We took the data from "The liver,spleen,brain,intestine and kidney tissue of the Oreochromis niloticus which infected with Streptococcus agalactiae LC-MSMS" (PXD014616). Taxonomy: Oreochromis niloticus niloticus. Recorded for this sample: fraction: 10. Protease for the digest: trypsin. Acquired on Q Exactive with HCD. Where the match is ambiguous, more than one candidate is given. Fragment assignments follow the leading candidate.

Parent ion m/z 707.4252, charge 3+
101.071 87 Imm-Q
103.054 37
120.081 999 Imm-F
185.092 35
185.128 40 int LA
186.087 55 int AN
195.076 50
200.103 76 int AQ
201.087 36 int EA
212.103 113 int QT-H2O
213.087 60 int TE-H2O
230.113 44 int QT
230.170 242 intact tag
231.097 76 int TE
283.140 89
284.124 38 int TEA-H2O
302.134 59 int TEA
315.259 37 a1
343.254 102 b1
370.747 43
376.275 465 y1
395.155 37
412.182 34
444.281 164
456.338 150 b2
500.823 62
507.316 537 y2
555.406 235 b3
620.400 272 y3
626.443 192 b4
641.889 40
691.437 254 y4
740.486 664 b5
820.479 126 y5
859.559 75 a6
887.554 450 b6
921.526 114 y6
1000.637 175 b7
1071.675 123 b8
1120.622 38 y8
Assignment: [+229.1629]-ILVANFLAQTEALMK[+229.1629]
How sure: 99%
PTMs: a TMT 6/10/11-plex tag on the N-terminus and a TMT 6/10/11-plex tag on K15; Molecular formula: C92[13C]8H168N20[15N]2O25S; Calculated monoisotopic mass: 2119.2481 Da; Precursor error: +2.7 ppm; Matched intensity: 91%; Source protein: Glucose-6-phosphate isomerase (GPI, I3KPD3); Location: 422-436; Taxon: Oreochromis niloticus